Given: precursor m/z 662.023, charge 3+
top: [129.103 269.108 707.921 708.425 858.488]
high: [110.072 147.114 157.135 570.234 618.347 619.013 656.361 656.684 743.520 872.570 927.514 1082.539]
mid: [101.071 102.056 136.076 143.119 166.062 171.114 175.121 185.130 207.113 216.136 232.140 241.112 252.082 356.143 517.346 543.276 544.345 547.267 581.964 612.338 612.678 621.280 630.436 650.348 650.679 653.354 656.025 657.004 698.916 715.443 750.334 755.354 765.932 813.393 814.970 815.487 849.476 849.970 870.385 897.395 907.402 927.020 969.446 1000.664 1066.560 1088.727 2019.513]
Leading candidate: MHSVDPTESKEILTRLK, probability 99%
Modifications: none; Calculated monoisotopic mass: 1983.0459 Da; Share of listed intensity explained: 65%; Bond coverage: 11 of 16; Protein's organism: Acididesulfobacillus acetoxydans
Explained peaks: imm(E) at 102.056; imm(H) at 110.072; y1-H2O at 129.103; y1 at 147.114; int. SK at 216.136; a2 at 241.112; b2 at 269.108; b3 at 356.143; y4 at 517.346; y9++ at 544.345; b5 at 570.234; y16+++ at 618.347; b11++ at 621.280; y5 at 630.436; parent-H2O+++ at 656.025; parent-NH3+++ at 656.361; y12-H2O++ at 698.916; y12++ at 707.921; y12++ isotope at 708.425; y6 at 743.520; b7-H2O at 750.334; y14++ at 814.970; y15-H2O++ at 849.476; y15-NH3++ at 849.970; y15++ at 858.488; y7 at 872.570; b8 at 897.395; y16++ at 927.020; y16++ isotope at 927.514; y8 at 1000.664

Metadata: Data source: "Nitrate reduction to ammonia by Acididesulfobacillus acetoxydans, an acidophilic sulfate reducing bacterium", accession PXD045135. Sample species: Acididesulfobacillus acetoxydans. Sample conditions: strain: DSM 29876; material: cells; medium: anoxic basal medium with glycerol and yeast extract; time: mid-exponential phase; treatment: sulfate as electron acceptor (20 mM sulfate). The protease here was trypsin. Acquisition details: instrument Orbitrap Exploris 480, fragmentation HCD.